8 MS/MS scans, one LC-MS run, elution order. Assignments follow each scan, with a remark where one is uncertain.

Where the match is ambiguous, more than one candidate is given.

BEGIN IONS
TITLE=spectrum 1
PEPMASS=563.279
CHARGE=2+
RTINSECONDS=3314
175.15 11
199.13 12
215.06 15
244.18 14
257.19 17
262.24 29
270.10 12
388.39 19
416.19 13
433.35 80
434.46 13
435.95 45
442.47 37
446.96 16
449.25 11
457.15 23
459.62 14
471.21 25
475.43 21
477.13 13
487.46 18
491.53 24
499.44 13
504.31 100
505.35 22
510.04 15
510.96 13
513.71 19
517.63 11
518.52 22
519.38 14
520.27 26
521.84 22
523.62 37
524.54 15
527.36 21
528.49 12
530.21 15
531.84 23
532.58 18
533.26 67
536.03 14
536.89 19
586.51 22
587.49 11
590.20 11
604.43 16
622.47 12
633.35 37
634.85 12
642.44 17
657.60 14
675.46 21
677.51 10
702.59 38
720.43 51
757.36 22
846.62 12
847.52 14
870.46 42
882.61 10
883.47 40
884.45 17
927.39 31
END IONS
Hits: {"ELYSEAK[Carbamyl]SR": "90%"}
PTMs: carbamylation on K7
Share of listed intensity explained: 30%
Observed mass: 1124.543 Da
Peak annotations:
ion	m/z
y1	175.15
y2	262.24
y3	433.35
y4	504.31
y5	633.35
y6	720.43
y7	883.47
y7 2+	442.47
y3 13C	434.46
y4 13C	505.35
y7 13C	884.45

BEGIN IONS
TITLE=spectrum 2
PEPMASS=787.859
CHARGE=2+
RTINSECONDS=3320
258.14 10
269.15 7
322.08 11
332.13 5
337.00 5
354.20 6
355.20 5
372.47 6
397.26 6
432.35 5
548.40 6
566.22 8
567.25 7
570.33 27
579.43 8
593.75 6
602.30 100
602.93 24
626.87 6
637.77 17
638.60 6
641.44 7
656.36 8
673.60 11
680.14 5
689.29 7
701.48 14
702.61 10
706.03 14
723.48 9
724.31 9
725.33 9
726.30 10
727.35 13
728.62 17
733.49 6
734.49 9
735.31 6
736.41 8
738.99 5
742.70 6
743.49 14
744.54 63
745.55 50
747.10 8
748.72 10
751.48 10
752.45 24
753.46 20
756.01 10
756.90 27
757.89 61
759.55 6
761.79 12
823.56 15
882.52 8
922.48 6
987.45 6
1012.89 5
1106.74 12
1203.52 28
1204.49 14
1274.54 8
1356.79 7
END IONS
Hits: {"EK[Carbamyl]APPSVQEEDM[Oxidation]R": "55%", "[Carbamyl]-EKAPPSVQEEDM[Oxidation]R": "30%"}
Observed mass: 1573.703 Da
Peak annotations for the first candidate:
ion	m/z
y2	322.08
y6	823.56
y7	922.48
y9	1106.74
y10	1203.52
y10 2+	602.30
y11	1274.54
y11 2+	637.77
y12 2+	723.48
b3	372.47
b7	752.45
b3-H2O	354.20
b7-H2O	734.49
y4 or b5	566.22
y10 13C	1204.49

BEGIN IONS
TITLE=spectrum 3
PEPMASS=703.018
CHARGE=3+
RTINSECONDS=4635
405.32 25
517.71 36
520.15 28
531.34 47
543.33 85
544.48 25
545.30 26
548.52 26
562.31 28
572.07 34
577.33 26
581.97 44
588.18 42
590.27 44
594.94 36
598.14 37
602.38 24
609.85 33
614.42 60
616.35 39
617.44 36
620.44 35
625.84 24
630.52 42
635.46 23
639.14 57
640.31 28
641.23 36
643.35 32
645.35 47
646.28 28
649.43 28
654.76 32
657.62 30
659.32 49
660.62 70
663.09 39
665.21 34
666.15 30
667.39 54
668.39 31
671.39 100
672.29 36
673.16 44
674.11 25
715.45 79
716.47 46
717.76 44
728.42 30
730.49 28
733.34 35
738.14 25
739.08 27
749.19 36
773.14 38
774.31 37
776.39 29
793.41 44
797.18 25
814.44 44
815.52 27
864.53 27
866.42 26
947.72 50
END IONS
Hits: {"NVGSDTAAAYTAK[Carbamyl]VTAPDGVR": "35%"}
Observed mass: 2106.032 Da
Peak annotations:
ion	m/z
y5	543.33
y6	614.42
y7	715.45
y8	814.44
y19 2+	947.72
b7	645.35
y5 13C	544.48
y8 13C	815.52

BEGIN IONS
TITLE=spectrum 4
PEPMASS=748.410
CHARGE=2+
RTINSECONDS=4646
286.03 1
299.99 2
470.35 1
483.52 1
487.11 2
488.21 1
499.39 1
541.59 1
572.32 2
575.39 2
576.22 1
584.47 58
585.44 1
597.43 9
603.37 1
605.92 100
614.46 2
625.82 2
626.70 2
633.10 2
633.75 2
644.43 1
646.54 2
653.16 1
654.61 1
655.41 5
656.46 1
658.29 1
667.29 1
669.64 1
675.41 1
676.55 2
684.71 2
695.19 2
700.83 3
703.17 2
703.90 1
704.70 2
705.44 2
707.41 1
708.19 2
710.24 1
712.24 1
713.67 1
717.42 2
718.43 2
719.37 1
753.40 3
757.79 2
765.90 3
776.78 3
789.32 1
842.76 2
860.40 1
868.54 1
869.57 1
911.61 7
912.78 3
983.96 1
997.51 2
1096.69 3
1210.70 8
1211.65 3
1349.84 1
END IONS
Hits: {"DAVPSDPAK[Carbamyl]AQLLK": "50%", "DAVPSDPAKAQLLK[Carbamyl]": "35%"}
Observed mass: 1494.805 Da
Peak annotations for the first candidate:
ion	m/z
y5	572.32
y8	911.61
y11	1210.70
y11 2+	605.92
y12 2+	655.41
b8	753.40
y10-NH3	1096.69
y12-H2O 2+	646.54
y8 13C	912.78
y11 13C	1211.65

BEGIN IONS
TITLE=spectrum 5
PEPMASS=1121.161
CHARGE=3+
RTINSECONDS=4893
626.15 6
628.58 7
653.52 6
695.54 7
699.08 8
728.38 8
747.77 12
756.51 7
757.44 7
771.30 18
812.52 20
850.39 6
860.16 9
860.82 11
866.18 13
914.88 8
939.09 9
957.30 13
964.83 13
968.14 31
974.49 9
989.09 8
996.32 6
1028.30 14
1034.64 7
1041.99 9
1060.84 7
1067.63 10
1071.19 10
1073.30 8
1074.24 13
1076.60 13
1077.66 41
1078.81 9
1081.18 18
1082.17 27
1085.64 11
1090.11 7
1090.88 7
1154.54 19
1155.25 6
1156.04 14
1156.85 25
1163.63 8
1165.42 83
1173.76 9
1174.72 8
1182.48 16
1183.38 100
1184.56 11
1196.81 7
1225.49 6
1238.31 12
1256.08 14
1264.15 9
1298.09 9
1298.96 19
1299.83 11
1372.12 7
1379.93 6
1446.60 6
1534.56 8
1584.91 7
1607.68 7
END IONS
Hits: {"VRGDPRLSFYDDIGN[Deamidated]GSDEDEFENQETQK": "35%"}
Observed mass: 3360.461 Da
Peak annotations:
ion	m/z
y12 2+	756.51
b10-H2O	1173.76
b18-H2O 2+	974.49
a10	1163.63
y18 2+ or b9	1028.30
b10-H2O 13C	1174.72

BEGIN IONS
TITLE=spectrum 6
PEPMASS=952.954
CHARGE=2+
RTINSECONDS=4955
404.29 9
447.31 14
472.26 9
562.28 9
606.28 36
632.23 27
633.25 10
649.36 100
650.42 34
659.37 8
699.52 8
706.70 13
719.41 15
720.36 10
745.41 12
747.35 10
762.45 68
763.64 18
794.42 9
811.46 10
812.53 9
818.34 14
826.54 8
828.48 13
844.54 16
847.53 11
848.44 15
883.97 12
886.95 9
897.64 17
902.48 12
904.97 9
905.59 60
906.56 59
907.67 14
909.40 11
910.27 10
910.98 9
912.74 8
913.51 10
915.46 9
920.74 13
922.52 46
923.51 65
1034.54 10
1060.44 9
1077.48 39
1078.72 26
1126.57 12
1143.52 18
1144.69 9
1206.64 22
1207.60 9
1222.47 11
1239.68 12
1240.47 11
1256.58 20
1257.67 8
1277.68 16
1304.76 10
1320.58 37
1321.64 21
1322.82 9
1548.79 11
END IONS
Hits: {"LNEDINEEWISDK[Carbamyl]TR": "90%"}
PTMs: carbamylation on K13
Share of listed intensity explained: 41%
Observed mass: 1903.893 Da
Peak annotations:
ion	m/z
y3	447.31
y4	562.28
y5	649.36
y6	762.45
y8	1077.48
y9	1206.64
y10	1320.58
y12	1548.79
b4	472.26
b6	699.52
b7	828.48
b9	1143.52
b10	1256.58
y6-NH3	745.41
b7-NH3	811.46
b9-NH3	1126.57
y5 13C	650.42
y6 13C	763.64
b9 13C	1144.69
y9 13C	1207.60
b10 13C	1257.67
y10 13C	1321.64

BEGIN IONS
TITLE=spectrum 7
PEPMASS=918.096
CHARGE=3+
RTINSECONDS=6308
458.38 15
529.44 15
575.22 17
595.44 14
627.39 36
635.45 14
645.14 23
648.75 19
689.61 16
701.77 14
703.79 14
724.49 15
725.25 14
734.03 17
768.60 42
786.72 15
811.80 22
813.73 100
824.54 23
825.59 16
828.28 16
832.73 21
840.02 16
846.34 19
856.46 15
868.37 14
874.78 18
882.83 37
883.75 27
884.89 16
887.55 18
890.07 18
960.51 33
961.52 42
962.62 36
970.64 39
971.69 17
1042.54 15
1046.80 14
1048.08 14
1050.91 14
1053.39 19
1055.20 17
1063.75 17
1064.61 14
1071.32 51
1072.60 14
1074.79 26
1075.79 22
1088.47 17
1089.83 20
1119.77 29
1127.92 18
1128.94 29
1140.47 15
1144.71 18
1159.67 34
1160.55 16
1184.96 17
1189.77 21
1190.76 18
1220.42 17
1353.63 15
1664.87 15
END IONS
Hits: {"AFQVEK[Carbamyl]NTIDYLQAQFWENNHN": "80%", "[Carbamyl]-AFQVEKNTIDYLQAQFWENNHN": "5%"}
Observed mass: 2751.266 Da
Peak annotations for the first candidate:
ion	m/z
y5	627.39
y7	960.51
y8	1088.47
y9	1159.67
y13 2+	840.02
y17 2+	1089.83
b9	1074.79
b10	1189.77
b10 2+	595.44
b14	1664.87
b16 2+	970.64
b17 2+	1063.75
b12-H2O 2+	724.49
b8 or b16-H2O 2+	961.52
b9 13C	1075.79
y9 13C	1160.55
b10 13C	1190.76

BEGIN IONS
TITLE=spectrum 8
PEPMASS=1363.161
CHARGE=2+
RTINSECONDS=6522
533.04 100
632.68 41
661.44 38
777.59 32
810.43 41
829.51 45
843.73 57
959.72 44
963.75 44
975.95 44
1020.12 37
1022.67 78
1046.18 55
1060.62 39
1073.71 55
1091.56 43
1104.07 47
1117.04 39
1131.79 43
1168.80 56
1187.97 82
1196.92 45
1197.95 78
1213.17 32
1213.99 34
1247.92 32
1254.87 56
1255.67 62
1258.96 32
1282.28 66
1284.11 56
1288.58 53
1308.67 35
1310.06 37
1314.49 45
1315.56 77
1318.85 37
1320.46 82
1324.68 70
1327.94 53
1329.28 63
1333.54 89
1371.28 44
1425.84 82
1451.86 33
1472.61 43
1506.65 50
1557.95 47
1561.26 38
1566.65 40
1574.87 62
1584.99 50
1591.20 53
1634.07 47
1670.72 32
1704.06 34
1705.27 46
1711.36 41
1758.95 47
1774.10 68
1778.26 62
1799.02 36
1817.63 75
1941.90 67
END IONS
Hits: unassigned
Observed mass: 2724.307 Da

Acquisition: Organisms in this study: Triticum aestivum and [Pennisetum] glaucum subsp. monodii. The sample: extract: total protein, SDS-PAGE pre-fractionated, in-gel tryptic digest. Protein cleavage by trypsin. The fragmentation method was CID, and the measurements were made on LTQ Orbitrap Elite. Fragment masses are of low resolution, good to about 0.5 m/z.